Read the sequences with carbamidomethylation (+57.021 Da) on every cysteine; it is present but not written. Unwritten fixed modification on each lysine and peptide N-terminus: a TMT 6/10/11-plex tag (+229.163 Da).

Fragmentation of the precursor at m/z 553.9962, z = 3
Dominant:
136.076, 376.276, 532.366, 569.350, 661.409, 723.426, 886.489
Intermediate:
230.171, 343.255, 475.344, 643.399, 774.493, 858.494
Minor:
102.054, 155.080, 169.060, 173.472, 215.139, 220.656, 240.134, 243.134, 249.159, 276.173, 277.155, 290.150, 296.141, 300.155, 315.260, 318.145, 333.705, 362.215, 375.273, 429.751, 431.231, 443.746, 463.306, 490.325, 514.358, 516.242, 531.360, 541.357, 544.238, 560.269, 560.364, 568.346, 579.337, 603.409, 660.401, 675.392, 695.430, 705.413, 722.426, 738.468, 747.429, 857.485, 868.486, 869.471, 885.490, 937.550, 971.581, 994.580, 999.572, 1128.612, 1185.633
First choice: LPEPGYLEGVK
Estimated confidence: very high
Mods: only the fixed ones; Calculated mass: 1658.9649 Da; Bond coverage: 9 of 10; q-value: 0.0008; Protein's organism: Chlamydomonas reinhardtii; Order not shown by the fragments: P2-E3
Identified fragments:
723.426	b5
532.366	y3
886.489	b6
136.076	imm Y
661.409	y4
376.276	y1
569.350	b3
858.494	a6
343.255	b1
475.344	y2
774.493	y5
643.399	y4-H2O
230.171	cleaved tag
999.572	b7
243.134	internal LE
705.413	b5-H2O
215.139	internal LE-CO
318.145	internal PGY
315.260	a1
541.357	a3
155.080	internal PG
1185.633	b9
249.159	internal YL-CO
695.430	a5
560.269	internal PGYLE
300.155	internal LEG
102.054	imm E
544.238	internal PEPGY
277.155	internal YL
994.580	y7
1128.612	b8
971.581	a7
431.231	internal PGYL
937.550	y6
514.358	y3-H2O

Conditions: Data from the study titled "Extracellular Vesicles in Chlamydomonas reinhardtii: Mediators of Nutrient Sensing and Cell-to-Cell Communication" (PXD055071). Origin (species): Chlamydomonas reinhardtii. Recorded for this sample: material: extracellular vesicles from culture medium. The digestion used trypsin. Fragmentation was carried out by HCD, with Orbitrap Fusion as the instrument.